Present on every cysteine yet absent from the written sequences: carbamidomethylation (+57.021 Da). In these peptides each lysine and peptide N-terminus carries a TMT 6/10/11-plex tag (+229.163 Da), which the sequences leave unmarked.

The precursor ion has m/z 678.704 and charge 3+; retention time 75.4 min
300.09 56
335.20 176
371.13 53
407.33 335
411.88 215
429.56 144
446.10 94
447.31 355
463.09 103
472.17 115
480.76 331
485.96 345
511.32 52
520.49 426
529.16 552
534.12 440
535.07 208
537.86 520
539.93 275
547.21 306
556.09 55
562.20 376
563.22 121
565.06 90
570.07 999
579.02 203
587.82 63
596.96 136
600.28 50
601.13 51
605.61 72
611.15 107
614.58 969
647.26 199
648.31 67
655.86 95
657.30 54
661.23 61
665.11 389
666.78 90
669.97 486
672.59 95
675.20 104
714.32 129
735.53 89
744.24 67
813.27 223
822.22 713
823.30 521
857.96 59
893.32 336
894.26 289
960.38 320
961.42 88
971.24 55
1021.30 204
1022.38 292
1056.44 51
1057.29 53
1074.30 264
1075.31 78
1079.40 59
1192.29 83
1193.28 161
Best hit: ISAVNVFPSNTQPFQR
Assignment confidence: 0.99
PTMs: only the fixed ones; Molecular formula: C89[13C]4H145N24[15N]O26; Explained intensity: 22%; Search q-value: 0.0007; Protein match: WD repeat and FYVE domain-containing protein 3 (Wdfy3, Q6VNB8); Protein positions: 731-746
Annotated peaks: y4 = 547.21 | y5 = 675.20 | y9 = 1074.30 | y9++ = 537.86 | y10++ = 611.15 | b4 = 600.28 | b5 = 714.32 | b6 = 813.27 | b7 = 960.38 | b12++ = 744.24 | y5-H2O = 657.30 | y9-H2O = 1056.44 | b12-H2O++ = 735.53 | b8++ or y4-H2O = 529.16 | prec-H2O+++ = 672.59 | b7 13C = 961.42 | y9 13C = 1075.31

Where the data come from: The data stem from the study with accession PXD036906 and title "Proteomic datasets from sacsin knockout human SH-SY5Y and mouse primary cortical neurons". Species: Mus musculus. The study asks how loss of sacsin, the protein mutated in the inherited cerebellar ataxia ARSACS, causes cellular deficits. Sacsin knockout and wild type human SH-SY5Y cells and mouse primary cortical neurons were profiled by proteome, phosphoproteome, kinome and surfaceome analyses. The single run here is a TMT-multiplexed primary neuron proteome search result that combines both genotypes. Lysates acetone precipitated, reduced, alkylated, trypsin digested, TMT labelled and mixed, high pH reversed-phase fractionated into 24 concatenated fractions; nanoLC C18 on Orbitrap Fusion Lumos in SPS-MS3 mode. The protease here was trypsin. Fragmented by CID. Low-resolution MS/MS; allow 0.5 m/z on fragment masses.